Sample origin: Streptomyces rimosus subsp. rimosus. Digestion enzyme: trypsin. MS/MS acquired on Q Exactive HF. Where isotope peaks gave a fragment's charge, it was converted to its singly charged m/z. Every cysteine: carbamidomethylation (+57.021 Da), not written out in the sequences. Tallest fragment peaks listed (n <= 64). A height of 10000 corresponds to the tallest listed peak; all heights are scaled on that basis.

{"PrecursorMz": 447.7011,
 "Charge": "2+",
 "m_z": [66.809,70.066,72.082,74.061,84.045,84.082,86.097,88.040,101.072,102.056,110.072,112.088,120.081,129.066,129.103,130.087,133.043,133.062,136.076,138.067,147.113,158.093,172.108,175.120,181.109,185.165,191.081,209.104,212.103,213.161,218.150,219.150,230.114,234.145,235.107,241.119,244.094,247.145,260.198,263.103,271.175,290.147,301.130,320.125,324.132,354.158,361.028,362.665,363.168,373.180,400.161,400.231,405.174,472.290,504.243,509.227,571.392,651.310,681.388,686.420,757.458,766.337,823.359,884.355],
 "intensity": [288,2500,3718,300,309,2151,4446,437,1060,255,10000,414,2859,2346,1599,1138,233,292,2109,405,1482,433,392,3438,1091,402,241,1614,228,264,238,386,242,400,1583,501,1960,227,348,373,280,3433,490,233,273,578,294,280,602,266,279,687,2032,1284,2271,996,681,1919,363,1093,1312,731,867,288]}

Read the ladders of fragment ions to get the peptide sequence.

The neutral mass is 893.388 Da for the 2+ precursor at m/z 447.7011.

y ions in order from the C-terminus, measured from water plus a proton (19.018):
y1 175.120: +156.102 = R
y2 290.147: +115.027 = D
y3 405.174: +115.027 = D
y4 504.243: +99.069 = V
y5 651.310: +147.067 = F
y6 766.337: +115.027 = D
y7 823.359: +57.022 = G
Interval from the last y ion to the full peptide (MH+): 71.04 = A

The b ladder begins at 1.007 (a proton) and is read from the N-terminus:
b 129.066: +128.059 = a gap that could be Q, or A + G
b 244.094: +115.028 = D

It matches AGDFVDDR, which is 893.388 Da by calculation.

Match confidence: almost certain
Assignments:
72.082,immonium V
175.120,y1
290.147,y2
120.081,immonium F
129.066,b2
504.243,y4
405.174,y3
244.094,b3
651.310,y5
101.072,a2
823.359,y7
766.337,y6
88.040,immonium D
158.093,y1-NH3
112.088,immonium R-NH3
320.125,int. GDF